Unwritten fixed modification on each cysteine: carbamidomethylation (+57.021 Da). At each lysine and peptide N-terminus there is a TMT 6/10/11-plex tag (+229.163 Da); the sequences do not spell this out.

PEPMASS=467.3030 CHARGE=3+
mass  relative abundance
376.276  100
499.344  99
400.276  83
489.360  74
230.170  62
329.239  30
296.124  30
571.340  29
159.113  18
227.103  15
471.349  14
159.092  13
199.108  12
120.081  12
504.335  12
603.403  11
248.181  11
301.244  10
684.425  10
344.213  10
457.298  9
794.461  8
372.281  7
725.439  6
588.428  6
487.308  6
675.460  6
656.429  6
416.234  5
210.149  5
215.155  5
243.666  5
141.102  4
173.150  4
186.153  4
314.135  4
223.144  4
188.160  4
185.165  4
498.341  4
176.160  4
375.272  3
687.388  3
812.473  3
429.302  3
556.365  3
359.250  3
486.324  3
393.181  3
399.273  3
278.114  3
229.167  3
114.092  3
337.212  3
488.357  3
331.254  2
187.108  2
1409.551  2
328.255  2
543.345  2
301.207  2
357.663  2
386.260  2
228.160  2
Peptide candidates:
1. VAVPESVLK | 0.99
Mass error: +1.4 ppm
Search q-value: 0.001
Source protein: 60S ribosomal protein L7 (EMIHUDRAFT_433254, R1BP93)
Residues: 2-10
Species: Emiliania huxleyi
Peak identities: internal-SV-28 159.113 | internal-SV 187.108 | internal-PE-28 199.108 | internal-PE 227.103 | whole tag 230.170 | internal-PES-18 296.124 | a1 301.244 | internal-PES 314.135 | b1 329.239 | y1-17 359.250 | a2 372.281 | y1 376.276 | b2 400.276 | a3 471.349 | y2 489.360 | b3 499.344 | y3 588.428 | y4 675.460 | b5 725.439 | b6-18 794.461 | b6 812.473

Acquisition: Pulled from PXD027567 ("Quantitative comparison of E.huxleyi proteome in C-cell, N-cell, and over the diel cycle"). Organism of origin: Emiliania huxleyi. Proteolytic enzyme: trypsin. Acquisition: HCD on Q Exactive HF.